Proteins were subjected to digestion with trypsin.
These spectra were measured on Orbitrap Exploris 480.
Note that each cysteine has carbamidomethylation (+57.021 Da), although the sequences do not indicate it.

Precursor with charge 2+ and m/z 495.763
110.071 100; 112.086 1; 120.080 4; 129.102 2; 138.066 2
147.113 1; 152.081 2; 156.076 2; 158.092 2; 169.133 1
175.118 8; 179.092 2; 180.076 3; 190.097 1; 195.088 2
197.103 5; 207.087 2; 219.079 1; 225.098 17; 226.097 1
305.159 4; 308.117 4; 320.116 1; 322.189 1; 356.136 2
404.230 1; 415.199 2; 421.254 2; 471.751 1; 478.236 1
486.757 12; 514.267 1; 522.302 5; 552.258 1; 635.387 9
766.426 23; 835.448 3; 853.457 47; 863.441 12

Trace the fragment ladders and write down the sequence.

Charge 2+ and m/z 495.763 put the neutral mass of the precursor at 989.511 Da.

The y ladder begins at 19.018 (water plus a proton) and is read from the C-terminus:
y1 175.118: +156.100 = R
y2 322.189: +147.071 = F
y3 421.254: +99.065 = V
y4 522.302: +101.048 = T
y5 635.387: +113.085 = L/I
y6 766.426: +131.039 = M
y7 853.457: +87.031 = S
From the last y ion to the whole peptide (MH+): 137.06 = H

Beginning at a proton (1.007), read the b ions from the N-terminus:
b2 225.098: +224.091 = a mass that would fit H + S
b3 356.136: +131.038 = M

With a calculated mass of 989.512 Da, HSMLTVFR is the matched peptide. The steps do not tell L from I, so the letters chosen there are not shown by the ladders.

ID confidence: 99%
Peak identities: [(110.07, "immonium H"), (853.46, "y7"), (766.43, "y6"), (225.10, "b2"), (486.76, "prec-H2O 2+"), (635.39, "y5"), (175.12, "y1"), (197.10, "a2"), (522.30, "y4"), (305.16, "y2-NH3"), (120.08, "immonium F"), (835.45, "y7-H2O"), (158.09, "y1-NH3"), (356.14, "b3"), (421.25, "y3"), (207.09, "b2-H2O"), (552.26, "b5-H2O"), (219.08, "internal SM"), (112.09, "immonium R-NH3"), (322.19, "y2"), (404.23, "y3-NH3")]